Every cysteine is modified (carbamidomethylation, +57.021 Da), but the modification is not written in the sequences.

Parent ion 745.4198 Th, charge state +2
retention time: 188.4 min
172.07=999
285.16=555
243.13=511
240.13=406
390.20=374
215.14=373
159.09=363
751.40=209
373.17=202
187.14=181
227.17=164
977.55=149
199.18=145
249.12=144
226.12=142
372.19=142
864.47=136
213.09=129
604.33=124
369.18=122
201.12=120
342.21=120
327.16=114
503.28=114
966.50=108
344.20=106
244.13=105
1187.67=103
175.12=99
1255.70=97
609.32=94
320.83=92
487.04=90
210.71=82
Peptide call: GNLEVLLFTIQS(fo)K (fairly high, 90%)
PTMs: formylation on S12 | Chemical formula: C68H112N16O21 | Explained intensity: 69% | Bonds covered: 8 of 12 | Observed mass: 1488.825 Da
Peak identities:
172.07=999 "b2"
285.16=555 "b3"
243.13=511 "internal-LE"
240.13=406 "?"
390.20=374 "y3"
215.14=373 "internal-TI"
159.09=363 "?"
751.40=209 "y6"
373.17=202 "y3-NH3"
187.14=181 "internal-TI-CO"
227.17=164 "internal-LL"
977.55=149 "y8"
199.18=145 "internal-LL-CO"
249.12=144 "internal-FT"
226.12=142 "?"
372.19=142 "y3-H2O"
864.47=136 "y7"
213.09=129 "?"
604.33=124 "y5"
369.18=122 "?"
201.12=120 "?"
342.21=120 "?"
327.16=114 "?"
503.28=114 "y4"
966.50=108 "?"
344.20=106 "?"
244.13=105 "y2-H2O"
1187.67=103 "y10-H2O"
175.12=99 "?"
1255.70=97 "?"
609.32=94 "b6-NH3"
320.83=92 "?"
487.04=90 "?"
210.71=82 "?"

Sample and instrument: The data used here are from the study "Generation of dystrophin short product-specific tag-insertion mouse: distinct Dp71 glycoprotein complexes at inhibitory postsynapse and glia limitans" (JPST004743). Source species: Mus musculus. Protease for the digest: trypsin. Measured on Q Exactive (HCD).